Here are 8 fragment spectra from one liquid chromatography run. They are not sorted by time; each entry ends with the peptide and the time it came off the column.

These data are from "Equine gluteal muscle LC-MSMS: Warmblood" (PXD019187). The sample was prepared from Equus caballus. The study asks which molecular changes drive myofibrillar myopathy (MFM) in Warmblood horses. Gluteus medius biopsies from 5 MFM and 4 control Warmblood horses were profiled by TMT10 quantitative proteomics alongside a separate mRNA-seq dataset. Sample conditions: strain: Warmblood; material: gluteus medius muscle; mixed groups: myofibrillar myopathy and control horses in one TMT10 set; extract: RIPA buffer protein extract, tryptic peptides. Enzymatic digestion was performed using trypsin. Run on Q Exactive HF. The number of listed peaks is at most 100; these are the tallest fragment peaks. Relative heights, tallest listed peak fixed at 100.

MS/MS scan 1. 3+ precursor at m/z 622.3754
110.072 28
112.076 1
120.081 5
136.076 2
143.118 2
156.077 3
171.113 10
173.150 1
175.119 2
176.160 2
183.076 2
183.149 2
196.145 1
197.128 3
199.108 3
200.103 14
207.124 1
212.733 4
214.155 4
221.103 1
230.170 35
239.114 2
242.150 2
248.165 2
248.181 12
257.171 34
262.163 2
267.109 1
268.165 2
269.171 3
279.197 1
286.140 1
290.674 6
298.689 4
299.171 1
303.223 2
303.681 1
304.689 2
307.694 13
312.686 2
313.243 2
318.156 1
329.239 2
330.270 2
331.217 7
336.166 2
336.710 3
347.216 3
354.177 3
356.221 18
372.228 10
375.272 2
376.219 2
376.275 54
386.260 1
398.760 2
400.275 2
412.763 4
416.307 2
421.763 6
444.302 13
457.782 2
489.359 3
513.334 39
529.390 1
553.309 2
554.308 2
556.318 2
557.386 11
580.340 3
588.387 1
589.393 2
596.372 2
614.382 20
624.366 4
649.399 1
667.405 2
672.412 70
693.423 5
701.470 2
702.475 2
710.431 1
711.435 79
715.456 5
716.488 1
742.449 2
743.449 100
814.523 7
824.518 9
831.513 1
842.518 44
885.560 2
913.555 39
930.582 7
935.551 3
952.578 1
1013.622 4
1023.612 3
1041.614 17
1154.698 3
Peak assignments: 376.275 is y1; 513.334 is y2; 257.171 is y2^2; 614.382 is y3; 307.694 is y3^2; 711.435 is y4; 356.221 is y4^2; 824.518 is y5; 412.763 is y5^2; 952.578 is y6; 1023.612 is y7; 331.217 is b1; 444.302 is b2; 557.386 is b3; 672.412 is b4; 743.449 is b5; 842.518 is b6; 913.555 is b7; 1041.614 is b8; 1154.698 is b9; 596.372 is y3-H2O; 298.689 is y3-H2O^2; 693.423 is y4-H2O; 347.216 is y4-H2O^2; 935.551 is y6-NH3; 303.223 is a1; 416.307 is a2; 529.390 is a3; 715.456 is a5; 814.523 is a6; 885.560 is a7; 1013.622 is a8; 143.118 is int(AV-CO); 171.113 is int(AV); 199.108 is int(PT); 200.103 is int(AQ); 214.155 is int(QL-CO); 221.103 is int(TH-H2O); 239.114 is int(TH); 242.150 is int(QL); 286.140 is int(DAV); 299.171 is int(VAQ); 318.156 is int(PTH-H2O); 336.166 is int(PTH); 110.072 is Imm-H; 230.170 is cleaved tag
Top candidate: [+229.1629]-TLLDAVAQLPTHK[+229.1629]
Estimated probability: 99%
Runners-up: none in contention
Eluted at 75.2 min

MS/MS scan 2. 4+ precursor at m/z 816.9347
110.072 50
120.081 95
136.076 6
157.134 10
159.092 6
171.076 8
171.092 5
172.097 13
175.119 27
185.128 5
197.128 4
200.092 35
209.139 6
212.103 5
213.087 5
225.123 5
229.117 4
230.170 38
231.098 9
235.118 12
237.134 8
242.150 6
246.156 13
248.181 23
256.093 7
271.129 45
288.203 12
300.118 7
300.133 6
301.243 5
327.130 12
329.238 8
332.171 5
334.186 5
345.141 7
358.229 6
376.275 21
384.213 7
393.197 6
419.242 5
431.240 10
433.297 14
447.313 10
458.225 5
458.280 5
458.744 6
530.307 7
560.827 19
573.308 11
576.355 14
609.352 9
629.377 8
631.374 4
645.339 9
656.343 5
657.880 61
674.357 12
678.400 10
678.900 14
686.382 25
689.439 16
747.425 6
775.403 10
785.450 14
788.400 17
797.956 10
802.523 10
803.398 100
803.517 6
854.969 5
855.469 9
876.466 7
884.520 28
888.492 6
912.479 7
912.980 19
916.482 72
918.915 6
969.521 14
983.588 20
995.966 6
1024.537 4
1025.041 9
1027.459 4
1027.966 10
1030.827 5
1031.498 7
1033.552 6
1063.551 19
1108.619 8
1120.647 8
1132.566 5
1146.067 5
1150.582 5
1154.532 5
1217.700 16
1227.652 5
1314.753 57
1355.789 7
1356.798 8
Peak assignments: 175.119 is y1; 246.156 is y2; 686.382 is y6; 785.450 is y7; 884.520 is y8; 983.588 is y9; 1120.647 is y10; 560.827 is y10^2; 1217.700 is y11; 609.352 is y11^2; 1314.753 is y12; 657.880 is y12^2; 329.238 is b1; 458.280 is b2; 573.308 is b3; 674.357 is b4; 803.398 is b5; 916.482 is b6; 1063.551 is b7; 1150.582 is b8; 656.343 is b4-H2O; 1132.566 is b8-H2O; 301.243 is a1; 775.403 is a5; 888.492 is a6; 157.134 is int(AI-CO); 185.128 is int(AI); 197.128 is int(VP); 209.139 is int(HV-CO); 213.087 is int(TE-H2O); 229.117 is int(LD); 231.098 is int(TE); 235.118 is int(PH); 237.134 is int(HV); 332.171 is int(PPH); 334.186 is int(PHV); 345.141 is int(DASA); 431.240 is int(PPHV); 530.307 is int(PPHVV); 629.377 is int(PPHVVV); 110.072 is Imm-H; 120.081 is Imm-F; 230.170 is cleaved tag
Top candidate: [+229.1629]-VEDTEIFSTELDASAIPPHVVVPLTEAR
Estimated probability: 99%
Runners-up: none in contention
Eluted at 86.7 min

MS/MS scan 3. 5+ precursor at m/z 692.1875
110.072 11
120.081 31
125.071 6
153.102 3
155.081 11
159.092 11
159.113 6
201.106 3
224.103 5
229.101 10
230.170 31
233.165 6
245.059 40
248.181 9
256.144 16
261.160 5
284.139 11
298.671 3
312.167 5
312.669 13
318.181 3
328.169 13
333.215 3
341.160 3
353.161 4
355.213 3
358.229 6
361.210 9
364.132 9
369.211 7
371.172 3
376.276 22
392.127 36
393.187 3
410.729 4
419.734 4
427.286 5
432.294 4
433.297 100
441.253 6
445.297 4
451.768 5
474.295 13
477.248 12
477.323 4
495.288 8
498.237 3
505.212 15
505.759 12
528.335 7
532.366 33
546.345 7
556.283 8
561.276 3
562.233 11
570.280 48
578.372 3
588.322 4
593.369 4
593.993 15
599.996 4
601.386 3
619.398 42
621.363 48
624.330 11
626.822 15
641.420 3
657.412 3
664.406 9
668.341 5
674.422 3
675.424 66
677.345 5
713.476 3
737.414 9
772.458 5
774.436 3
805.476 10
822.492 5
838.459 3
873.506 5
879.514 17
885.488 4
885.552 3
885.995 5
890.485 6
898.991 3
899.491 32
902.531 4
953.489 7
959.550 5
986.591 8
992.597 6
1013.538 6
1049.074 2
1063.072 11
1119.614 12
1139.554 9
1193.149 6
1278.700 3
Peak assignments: 376.276 is y1; 433.297 is y2; 532.366 is y3; 619.398 is y4; 805.476 is y5; 902.531 is y6; 451.768 is y6^2; 959.550 is y7; 358.229 is b1; 495.288 is b2; 624.330 is b3; 312.669 is b3^2; 737.414 is b4; 369.211 is b4^2; 838.459 is b5; 419.734 is b5^2; 953.489 is b6; 477.248 is b6^2; 505.759 is b7^2; 1139.554 is b8; 570.280 is b8^2; 626.822 is b9^2; 677.345 is b10^2; 899.491 is b12^2; 599.996 is b12^3; 1013.538 is b14^2; 1063.072 is b15^2; 1119.614 is b16^2; 1193.149 is b17^2; 601.386 is y4-H2O; 410.729 is b5-H2O^2; 561.276 is b8-H2O^2; 668.341 is b10-H2O^2; 890.485 is b12-H2O^2; 155.081 is int(GP); 201.106 is int(PM-CO); 229.101 is int(PM); 233.165 is int(LF-CO); 256.144 is int(PW-CO); 261.160 is int(LF); 284.139 is int(PW); 318.181 is int(FLG); 328.169 is int(PMV); 341.160 is int(GPW); 353.161 is int(PWS-H2O); 371.172 is int(PWS); 427.286 is int(SK[+229.1629]-H2O); 441.253 is int(PMVL); 445.297 is int(SK[+229.1629]); 528.335 is int(TSK[+229.1629]-H2O); 546.345 is int(TSK[+229.1629]); 588.322 is int(PMVLF); 110.072 is Imm-H; 120.081 is Imm-F; 159.092 is Imm-W; 230.170 is cleaved tag
Top candidate: [+229.1629]-QHEITDGEITSK[+229.1629]PMVLFLGPWSVGK[+229.1629]
Estimated probability: 99%
Runners-up: none in contention
Eluted at 87.1 min

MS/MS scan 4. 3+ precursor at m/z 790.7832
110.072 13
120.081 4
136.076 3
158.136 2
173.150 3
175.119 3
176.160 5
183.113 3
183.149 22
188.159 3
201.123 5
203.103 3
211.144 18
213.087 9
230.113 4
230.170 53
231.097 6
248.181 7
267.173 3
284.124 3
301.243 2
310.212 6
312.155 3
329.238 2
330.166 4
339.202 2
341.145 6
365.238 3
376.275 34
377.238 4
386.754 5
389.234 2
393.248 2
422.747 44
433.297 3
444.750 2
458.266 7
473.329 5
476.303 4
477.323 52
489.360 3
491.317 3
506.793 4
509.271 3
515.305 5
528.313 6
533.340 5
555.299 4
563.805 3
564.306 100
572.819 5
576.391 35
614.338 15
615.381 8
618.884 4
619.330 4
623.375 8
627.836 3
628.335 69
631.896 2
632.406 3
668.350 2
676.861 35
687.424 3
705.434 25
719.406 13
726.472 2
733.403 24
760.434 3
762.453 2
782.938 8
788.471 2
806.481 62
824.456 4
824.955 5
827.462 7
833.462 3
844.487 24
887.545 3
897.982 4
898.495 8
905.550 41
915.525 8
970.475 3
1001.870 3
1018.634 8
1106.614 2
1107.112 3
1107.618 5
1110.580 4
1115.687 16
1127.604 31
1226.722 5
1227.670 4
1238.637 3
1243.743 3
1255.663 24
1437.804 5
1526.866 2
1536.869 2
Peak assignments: 376.275 is y1; 477.323 is y2; 576.391 is y3; 705.434 is y4; 806.481 is y5; 905.550 is y6; 1018.634 is y7; 1115.687 is y8; 1243.743 is y9; 1526.866 is y12; 377.238 is b1; 533.340 is b2; 267.173 is b2^2; 632.406 is b3; 365.238 is b4^2; 844.487 is b5; 422.747 is b5^2; 915.525 is b6; 458.266 is b6^2; 506.793 is b7^2; 1127.604 is b8; 564.306 is b8^2; 1255.663 is b9; 628.335 is b9^2; 676.861 is b10^2; 733.403 is b11^2; 782.938 is b12^2; 833.462 is b13^2; 897.982 is b14^2; 687.424 is y4-H2O; 788.471 is y5-H2O; 887.545 is y6-H2O; 1226.722 is y9-NH3; 1437.804 is y11-H2O; 719.406 is y11-H2O^2; 615.381 is b3-NH3; 827.462 is b5-NH3; 898.495 is b6-NH3; 1110.580 is b8-NH3; 555.299 is b8-H2O^2; 1238.637 is b9-NH3; 619.330 is b9-H2O^2; 668.350 is b10-NH3^2; 824.456 is b13-H2O^2; 824.955 is b13-NH3^2; 1227.670 is a9; 183.113 is int(VT-H2O); 183.149 is int(PI-CO); 201.123 is int(VT); 203.103 is int(TE-CO); 211.144 is int(PI); 213.087 is int(PD); 231.097 is int(TE); 284.124 is int(PDA); 310.212 is int(PIV); 312.155 is int(VPD); 330.166 is int(VTE); 339.202 is int(QPI); 341.145 is int(PDQ); 120.081 is Imm-F; 230.170 is cleaved tag
Top candidate: [+229.1629]-FRVPDAPDQPIVTEVTK[+229.1629]
Estimated probability: 99%
Runners-up: none in contention
Eluted at 69.9 min

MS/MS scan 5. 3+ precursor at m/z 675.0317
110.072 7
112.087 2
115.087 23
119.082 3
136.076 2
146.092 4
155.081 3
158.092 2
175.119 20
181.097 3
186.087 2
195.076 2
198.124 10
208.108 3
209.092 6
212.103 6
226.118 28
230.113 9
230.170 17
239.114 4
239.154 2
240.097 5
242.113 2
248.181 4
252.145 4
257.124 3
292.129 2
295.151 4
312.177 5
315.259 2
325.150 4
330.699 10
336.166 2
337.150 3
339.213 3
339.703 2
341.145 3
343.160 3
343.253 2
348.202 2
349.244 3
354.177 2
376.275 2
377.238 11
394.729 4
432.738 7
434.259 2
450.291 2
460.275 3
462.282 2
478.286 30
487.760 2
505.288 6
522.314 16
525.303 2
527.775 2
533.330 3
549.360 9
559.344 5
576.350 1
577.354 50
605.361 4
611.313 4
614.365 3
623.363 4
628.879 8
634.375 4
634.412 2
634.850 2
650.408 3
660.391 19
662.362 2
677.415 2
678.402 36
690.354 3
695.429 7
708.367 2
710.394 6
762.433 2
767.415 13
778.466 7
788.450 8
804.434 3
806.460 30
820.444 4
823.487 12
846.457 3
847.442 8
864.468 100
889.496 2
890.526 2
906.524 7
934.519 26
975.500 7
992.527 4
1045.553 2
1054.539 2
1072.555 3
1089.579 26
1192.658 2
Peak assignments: 175.119 is y1; 312.177 is y2; 522.314 is y4; 623.363 is y5; 710.394 is y6; 767.415 is y7; 864.468 is y8; 432.738 is y8^2; 992.527 is y9; 1089.579 is y10; 377.238 is b1; 478.286 is b2; 577.354 is b3; 678.402 is b4; 806.460 is b5; 934.519 is b6; 158.092 is y1-NH3; 295.151 is y2-NH3; 505.288 is y4-NH3; 846.457 is y8-H2O; 847.442 is y8-NH3; 975.500 is y9-NH3; 487.760 is y9-H2O^2; 1072.555 is y10-NH3; 460.275 is b2-H2O; 559.344 is b3-H2O; 660.391 is b4-H2O; 788.450 is b5-H2O; 349.244 is a1; 450.291 is a2; 549.360 is a3; 650.408 is a4; 778.466 is a5; 906.524 is a6; 155.081 is int(PG); 198.124 is int(QP-CO); 212.103 is int(TQ-H2O); 226.118 is int(QP); 230.113 is int(TQ); 242.113 is int(PGS); 257.124 is int(QQ); 343.160 is int(PGST); 348.202 is int(PLH); 354.177 is int(QQP); 110.072 is Imm-H; 112.087 is Imm-R-NH3; 230.170 is cleaved tag
Top candidate: [+229.1629]-FTVTQQPQPGSTPLHR
Estimated probability: 99%
Runners-up: none in contention
Eluted at 49.1 min

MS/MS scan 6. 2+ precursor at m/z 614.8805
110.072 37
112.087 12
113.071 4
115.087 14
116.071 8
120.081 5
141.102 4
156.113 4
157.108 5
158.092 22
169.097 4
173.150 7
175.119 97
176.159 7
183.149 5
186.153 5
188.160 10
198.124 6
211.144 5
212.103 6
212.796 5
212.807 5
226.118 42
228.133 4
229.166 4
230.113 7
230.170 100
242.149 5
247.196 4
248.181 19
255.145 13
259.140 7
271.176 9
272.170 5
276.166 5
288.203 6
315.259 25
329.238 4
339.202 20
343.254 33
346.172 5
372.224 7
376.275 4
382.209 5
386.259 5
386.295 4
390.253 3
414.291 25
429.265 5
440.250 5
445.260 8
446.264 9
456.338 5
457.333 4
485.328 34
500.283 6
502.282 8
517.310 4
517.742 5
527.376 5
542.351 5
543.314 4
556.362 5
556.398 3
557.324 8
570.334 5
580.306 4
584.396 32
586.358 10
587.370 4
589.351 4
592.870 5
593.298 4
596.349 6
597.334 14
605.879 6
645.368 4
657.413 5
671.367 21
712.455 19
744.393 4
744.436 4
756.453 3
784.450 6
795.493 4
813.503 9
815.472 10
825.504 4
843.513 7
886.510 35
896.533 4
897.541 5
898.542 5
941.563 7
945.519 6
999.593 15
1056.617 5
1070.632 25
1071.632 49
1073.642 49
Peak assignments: 175.119 is y1; 288.203 is y2; 517.310 is y4; 645.368 is y5; 744.436 is y6; 815.472 is y7; 886.510 is y8; 343.254 is b1; 414.291 is b2; 485.328 is b3; 584.396 is b4; 712.455 is b5; 813.503 is b6; 941.563 is b7; 157.108 is y1-H2O; 158.092 is y1-NH3; 271.176 is y2-NH3; 500.283 is y4-NH3; 795.493 is b6-H2O; 315.259 is a1; 386.295 is a2; 457.333 is a3; 556.398 is a4; 605.879 is precursor-H2O^2; 242.149 is int(AAV); 112.087 is Imm-R-NH3; 230.170 is cleaved tag
Top candidate: [+229.1629]-LAAVQTQLR
Estimated probability: 99%
Runners-up: none in contention
Eluted at 51.9 min

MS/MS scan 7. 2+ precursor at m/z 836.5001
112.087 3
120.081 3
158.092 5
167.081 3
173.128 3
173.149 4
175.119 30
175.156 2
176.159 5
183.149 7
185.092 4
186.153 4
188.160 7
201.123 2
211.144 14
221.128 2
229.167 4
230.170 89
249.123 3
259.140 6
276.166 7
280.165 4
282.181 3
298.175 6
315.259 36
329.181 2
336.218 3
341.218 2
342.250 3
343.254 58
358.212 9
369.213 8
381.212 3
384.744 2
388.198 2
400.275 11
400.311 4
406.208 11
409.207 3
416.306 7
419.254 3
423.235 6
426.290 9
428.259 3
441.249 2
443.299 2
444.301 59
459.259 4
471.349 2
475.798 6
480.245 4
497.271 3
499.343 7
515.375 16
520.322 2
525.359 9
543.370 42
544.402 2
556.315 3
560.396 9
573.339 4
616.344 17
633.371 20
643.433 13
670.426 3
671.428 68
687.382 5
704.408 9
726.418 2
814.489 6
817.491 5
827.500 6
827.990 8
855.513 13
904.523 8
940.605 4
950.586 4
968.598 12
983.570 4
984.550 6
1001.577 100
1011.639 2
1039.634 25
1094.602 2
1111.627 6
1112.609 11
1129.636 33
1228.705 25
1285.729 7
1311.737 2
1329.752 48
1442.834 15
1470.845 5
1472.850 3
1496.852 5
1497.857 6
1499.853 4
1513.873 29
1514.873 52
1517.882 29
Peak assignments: 175.119 is y1; 276.166 is y2; 423.235 is y3; 633.371 is y5; 704.408 is y6; 817.491 is y7; 904.523 is y8; 1001.577 is y9; 1129.636 is y10; 1228.705 is y11; 1329.752 is y12; 343.254 is b1; 444.301 is b2; 543.370 is b3; 671.428 is b4; 855.513 is b6; 968.598 is b7; 1039.634 is b8; 158.092 is y1-NH3; 259.140 is y2-NH3; 406.208 is y3-NH3; 616.344 is y5-NH3; 687.382 is y6-NH3; 983.570 is y9-H2O; 984.550 is y9-NH3; 1111.627 is y10-H2O; 1112.609 is y10-NH3; 556.315 is y10-H2O^2; 1311.737 is y12-H2O; 426.290 is b2-H2O; 525.359 is b3-H2O; 950.586 is b7-H2O; 315.259 is a1; 416.306 is a2; 515.375 is a3; 643.433 is a4; 940.605 is a7; 1011.639 is a8; 827.500 is precursor-H2O^2; 827.990 is precursor-NH3^2; 167.081 is int(PS-H2O); 173.128 is int(TV-CO); 183.149 is int(PL-CO); 185.092 is int(PS); 201.123 is int(TV); 211.144 is int(PL); 221.128 is int(FT-CO); 249.123 is int(FT); 280.165 is int(PSL-H2O); 282.181 is int(LAP); 298.175 is int(PSL); 329.181 is int(TVQ); 358.212 is int(PLF); 369.213 is int(PSLA); 459.259 is int(PLFT); 112.087 is Imm-R-NH3; 120.081 is Imm-F; 230.170 is cleaved tag
Top candidate: [+229.1629]-LTVQPSLAPLFTR
Estimated probability: 99%
Runners-up: none in contention
Eluted at 82.7 min

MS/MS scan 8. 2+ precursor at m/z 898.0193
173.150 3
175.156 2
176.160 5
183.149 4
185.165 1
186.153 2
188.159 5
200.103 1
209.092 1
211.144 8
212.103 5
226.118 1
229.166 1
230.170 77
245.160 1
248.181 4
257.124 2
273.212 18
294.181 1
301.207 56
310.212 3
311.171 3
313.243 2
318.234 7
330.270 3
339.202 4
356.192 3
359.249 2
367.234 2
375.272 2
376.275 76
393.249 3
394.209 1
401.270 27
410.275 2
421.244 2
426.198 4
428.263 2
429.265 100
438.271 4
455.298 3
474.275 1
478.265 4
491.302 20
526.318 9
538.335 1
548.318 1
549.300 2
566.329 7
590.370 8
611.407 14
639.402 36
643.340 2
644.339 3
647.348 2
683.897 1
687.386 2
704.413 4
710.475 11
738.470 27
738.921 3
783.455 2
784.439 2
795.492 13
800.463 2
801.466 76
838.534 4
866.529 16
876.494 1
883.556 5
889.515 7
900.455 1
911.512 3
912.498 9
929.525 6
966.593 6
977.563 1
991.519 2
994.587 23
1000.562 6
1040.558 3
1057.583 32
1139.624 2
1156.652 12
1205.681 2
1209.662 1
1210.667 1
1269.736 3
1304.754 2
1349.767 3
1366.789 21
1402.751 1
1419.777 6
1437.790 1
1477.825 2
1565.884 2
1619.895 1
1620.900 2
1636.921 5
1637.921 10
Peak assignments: 376.275 is y1; 491.302 is y2; 590.370 is y3; 704.413 is y4; 801.466 is y5; 929.525 is y6; 1000.562 is y7; 1057.583 is y8; 1156.652 is y9; 1269.736 is y10; 1366.789 is y11; 683.897 is y11^2; 301.207 is b1; 429.265 is b2; 526.318 is b3; 639.402 is b4; 738.470 is b5; 795.492 is b6; 866.529 is b7; 994.587 is b8; 1205.681 is b10; 1304.754 is b11; 1419.777 is b12; 359.249 is y1-NH3; 474.275 is y2-NH3; 687.386 is y4-NH3; 783.455 is y5-H2O; 784.439 is y5-NH3; 911.512 is y6-H2O; 912.498 is y6-NH3; 1040.558 is y8-NH3; 1139.624 is y9-NH3; 1349.767 is y11-NH3; 1477.825 is y12-NH3; 738.921 is y12-H2O^2; 977.563 is b8-NH3; 1402.751 is b12-NH3; 273.212 is a1; 401.270 is a2; 611.407 is a4; 710.475 is a5; 838.534 is a7; 966.593 is a8; 889.515 is precursor-NH3^2; 183.149 is int(PL-CO); 200.103 is int(AQ); 211.144 is int(PL); 212.103 is int(PN); 226.118 is int(QP); 257.124 is int(GAQ); 310.212 is int(PLV); 311.171 is int(PNV); 339.202 is int(QPL); 356.192 is int(VGAQ); 367.234 is int(PLVG); 426.198 is int(PNVD); 438.271 is int(QPLV); 566.329 is int(PLVGAQ); 230.170 is cleaved tag
Top candidate: [+229.1629]-AQPLVGAQPNVDK[+229.1629]
Estimated probability: 99%
Runners-up: none in contention
Eluted at 50.9 min